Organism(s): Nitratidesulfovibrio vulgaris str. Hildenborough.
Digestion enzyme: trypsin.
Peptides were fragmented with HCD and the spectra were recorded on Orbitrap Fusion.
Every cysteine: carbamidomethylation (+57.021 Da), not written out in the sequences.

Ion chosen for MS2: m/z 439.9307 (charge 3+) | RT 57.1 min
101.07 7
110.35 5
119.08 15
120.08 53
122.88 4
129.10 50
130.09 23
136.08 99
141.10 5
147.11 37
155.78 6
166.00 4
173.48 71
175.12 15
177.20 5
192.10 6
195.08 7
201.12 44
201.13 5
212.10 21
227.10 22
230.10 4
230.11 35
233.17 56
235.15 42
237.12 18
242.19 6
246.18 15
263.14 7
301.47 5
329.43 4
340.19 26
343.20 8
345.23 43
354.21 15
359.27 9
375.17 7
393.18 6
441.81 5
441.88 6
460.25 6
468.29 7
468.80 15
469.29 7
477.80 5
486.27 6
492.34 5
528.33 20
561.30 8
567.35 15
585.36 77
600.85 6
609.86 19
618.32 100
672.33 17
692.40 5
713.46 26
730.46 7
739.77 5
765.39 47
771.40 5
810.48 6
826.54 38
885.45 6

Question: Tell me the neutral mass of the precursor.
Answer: With 1.00728 as the proton mass, (m/z − 1.00728) × 3 = 1316.770 Da.

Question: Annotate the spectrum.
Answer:
* 147.11 = y1
* 246.18 = y2
* 359.27 = y3
* 585.36 = y5
* 713.46 = y6
* 826.54 = y7
* 477.80 = y8(2+)
* 528.33 = y9(2+)
* 609.86 = y10(2+)
* 263.14 = b2
* 129.10 = y1-H2O
* 130.09 = y1-NH3
* 567.35 = y5-H2O
* 468.80 = y8-H2O(2+)
* 469.29 = y8-NH3(2+)
* 600.85 = y10-H2O(2+)
* 235.15 = a2
* 340.19 = int(PEI)
* 343.20 = int(TQL)
* 375.17 = int(YTQ-H2O)
* 393.18 = int(YTQ)
* 468.29 = int(LKPE)
* 101.07 = immonium Q
* 136.08 = immonium Y

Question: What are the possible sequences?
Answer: VYTQLKPEIVK (0.99)
Probably mixed in: LFGTDGLR/2 at m/z 439.74, with y1 175.12, y3 345.23, y4 460.25, y5 561.30, y6 618.32, y7 765.39